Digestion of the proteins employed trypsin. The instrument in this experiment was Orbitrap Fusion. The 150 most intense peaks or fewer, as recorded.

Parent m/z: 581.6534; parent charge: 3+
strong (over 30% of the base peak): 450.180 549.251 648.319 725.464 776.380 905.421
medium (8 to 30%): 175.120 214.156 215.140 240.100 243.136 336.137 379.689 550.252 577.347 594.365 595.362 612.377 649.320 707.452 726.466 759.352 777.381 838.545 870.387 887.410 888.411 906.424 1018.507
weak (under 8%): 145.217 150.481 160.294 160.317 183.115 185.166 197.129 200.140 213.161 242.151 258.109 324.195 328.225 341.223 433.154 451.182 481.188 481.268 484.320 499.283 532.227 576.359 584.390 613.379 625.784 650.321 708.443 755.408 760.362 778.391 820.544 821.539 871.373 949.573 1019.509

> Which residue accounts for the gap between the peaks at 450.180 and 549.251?
For a gap of 99.071, the match is valine (V), with residue mass 99.068.

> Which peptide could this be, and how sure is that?
QIVLTGILEQVVNC(cm)R
Reliability: 99%
Alternative assignments: none found

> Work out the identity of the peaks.
* 175.120 = y1
* 336.137 = y2
* 450.180 = y3
* 549.251 = y4
* 648.319 = y5
* 776.380 = y6
* 905.421 = y7
* 1018.507 = y8
* 242.151 = b2
* 341.223 = b3
* 612.377 = b6
* 725.464 = b7
* 838.545 = b8
* 433.154 = y3-NH3
* 532.227 = y4-NH3
* 759.352 = y6-NH3
* 887.410 = y7-H2O
* 324.195 = b3-NH3
* 594.365 = b6-H2O
* 707.452 = b7-H2O
* 708.443 = b7-NH3
* 820.544 = b8-H2O
* 949.573 = b9-H2O
* 214.156 = a2
* 185.166 = internal IV-CO
* 197.129 = internal LT-H2O
* 213.161 = internal IV
* 215.140 = internal LT
* 240.100 = internal EQ-H2O
* 243.136 = internal LE
* 258.109 = internal EQ
* 451.182 = y3 M+1
* 550.252 = y4 M+1
* 613.379 = b6 M+1
* 649.320 = y5 M+1
* 650.321 = y5 M+2
* 726.466 = b7 M+1
* 760.362 = y6-NH3 M+1
* 777.381 = y6 M+1
* 778.391 = y6 M+2
* 888.411 = y7-H2O M+1
* 906.424 = y7 M+1
* 1019.509 = y8 M+1

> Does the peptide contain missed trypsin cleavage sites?
No, none.

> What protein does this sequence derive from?
Vacuolar protein sorting-associated protein 35 (Vps35, Q9EQH3), residues 240 to 254.

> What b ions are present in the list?
b2, b3, b6, b7 and b8.